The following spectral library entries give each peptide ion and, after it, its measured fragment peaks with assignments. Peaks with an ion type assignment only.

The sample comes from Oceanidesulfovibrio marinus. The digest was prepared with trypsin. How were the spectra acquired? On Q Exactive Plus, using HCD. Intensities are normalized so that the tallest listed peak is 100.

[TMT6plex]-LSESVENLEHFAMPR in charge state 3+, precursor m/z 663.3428
102.055 29 Imm-E
110.071 100 Imm-H
120.081 26 Imm-F
175.119 24 y1
226.082 14 int EN-18
230.170 39 tag ion
244.093 12 int EN
255.145 20 y2-17
267.108 9 int EH
272.171 35 y2
285.134 9 int HF
343.254 10 b1
379.691 63 y6^2
403.211 17 y3
474.248 59 y4
559.328 19 b3
621.317 84 y5
628.349 14 b4-18
646.360 52 b4
657.335 9 p-18^3
657.668 25 p-17^3
684.353 19 b10^2
745.429 44 b5
757.889 10 b11^2
758.375 72 y6
793.404 10 b12^2
793.906 11 b12^2 13C
874.471 39 b6
887.418 41 y7
988.515 45 b7
1000.503 10 y8
1101.598 14 b8
1114.544 11 y9
1230.640 32 b9
Est. probability: 99%

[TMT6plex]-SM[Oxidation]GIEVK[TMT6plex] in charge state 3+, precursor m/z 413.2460
102.055 12 Imm-E
230.170 33 tag ion
376.275 100 y1
457.259 14 b3-64
464.237 16 b2
475.343 40 y2
521.258 63 b3
604.387 41 y3
Est. probability: 99%

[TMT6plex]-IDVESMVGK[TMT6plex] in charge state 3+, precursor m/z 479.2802
102.055 8 Imm-E
104.053 31 Imm-M
230.170 20 tag ion
266.686 4 y3^2
343.254 5 b1
376.275 35 y1
433.297 100 y2
458.280 13 b2
532.365 30 y3
557.348 14 b3
686.392 18 b4
755.413 23 b5-18
773.424 31 b5
886.454 6 b6-18
904.465 9 b6
Est. probability: 99%

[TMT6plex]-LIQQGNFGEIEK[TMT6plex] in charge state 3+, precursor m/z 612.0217
102.055 19 Imm-E
120.081 95 Imm-F
230.170 43 tag ion
343.254 19 b1
376.275 100 y1
456.337 36 b2
505.318 87 y2
584.396 33 b3
618.401 50 y3
712.456 13 b4
804.466 34 y5
883.520 29 b6
Est. probability: 99%